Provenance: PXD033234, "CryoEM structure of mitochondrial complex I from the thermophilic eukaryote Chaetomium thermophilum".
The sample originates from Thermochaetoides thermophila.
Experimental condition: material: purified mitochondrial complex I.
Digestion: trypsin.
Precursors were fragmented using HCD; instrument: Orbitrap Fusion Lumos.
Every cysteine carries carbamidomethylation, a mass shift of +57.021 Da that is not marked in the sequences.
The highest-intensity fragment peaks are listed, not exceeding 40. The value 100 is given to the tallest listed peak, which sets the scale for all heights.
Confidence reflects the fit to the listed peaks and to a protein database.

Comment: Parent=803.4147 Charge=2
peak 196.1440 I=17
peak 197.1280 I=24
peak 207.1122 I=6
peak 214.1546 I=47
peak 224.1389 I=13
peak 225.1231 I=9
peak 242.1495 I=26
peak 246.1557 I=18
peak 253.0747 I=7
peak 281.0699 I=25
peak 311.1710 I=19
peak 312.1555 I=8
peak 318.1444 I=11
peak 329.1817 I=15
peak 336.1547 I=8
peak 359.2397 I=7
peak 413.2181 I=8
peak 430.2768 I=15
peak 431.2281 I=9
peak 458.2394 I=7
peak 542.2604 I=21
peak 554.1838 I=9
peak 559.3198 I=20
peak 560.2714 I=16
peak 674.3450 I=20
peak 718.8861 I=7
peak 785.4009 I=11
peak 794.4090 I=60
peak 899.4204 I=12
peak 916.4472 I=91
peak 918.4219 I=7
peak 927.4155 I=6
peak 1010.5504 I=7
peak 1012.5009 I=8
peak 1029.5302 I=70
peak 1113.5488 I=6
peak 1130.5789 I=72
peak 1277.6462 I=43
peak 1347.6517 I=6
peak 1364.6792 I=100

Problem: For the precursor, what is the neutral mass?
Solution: That works out to 1604.815 Da: (m/z − 1.00728) × 2.

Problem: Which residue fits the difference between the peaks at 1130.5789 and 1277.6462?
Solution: Between the peaks lies a gap of 147.0673, matching phenylalanine (F), for which the residue mass is 147.0684.

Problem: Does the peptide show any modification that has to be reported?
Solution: None.

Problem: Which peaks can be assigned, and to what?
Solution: 246.1557 = y2 +AR, 359.2397 = y3 +I, 430.2768 = y4 +A, 559.3198 = y5 +E, 674.3450 = y6 +D, 916.4472 = y8 +NQ, 1029.5302 = y9 +L, 1130.5789 = y10 +T, 1277.6462 = y11 +F, 1364.6792 = y12 +S, 242.1495 = b2 +QL, 329.1817 = b3 +S, 899.4204 = y8-NH3, 1012.5009 = y9-NH3, 1113.5488 = y10-NH3, 1347.6517 = y12-NH3, 224.1389 = b2-H2O, 225.1231 = b2-NH3, 311.1710 = b3-H2O, 312.1555 = b3-NH3, 458.2394 = b4-H2O, 560.2714 = b5-NH3, 214.1546 = a2, 794.4090 = precursor-H2O²⁺, 318.1444 = int(SFT-H2O), 336.1547 = int(SFT)

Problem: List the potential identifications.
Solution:
1. QLSFTLNQDEAIAR: 0.99

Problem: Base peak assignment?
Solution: m/z 1364.6792 represents y12, namely the last 12 residues (SFTLNQDEAIAR), charge 1+.

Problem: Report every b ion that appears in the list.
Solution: b2 and b3.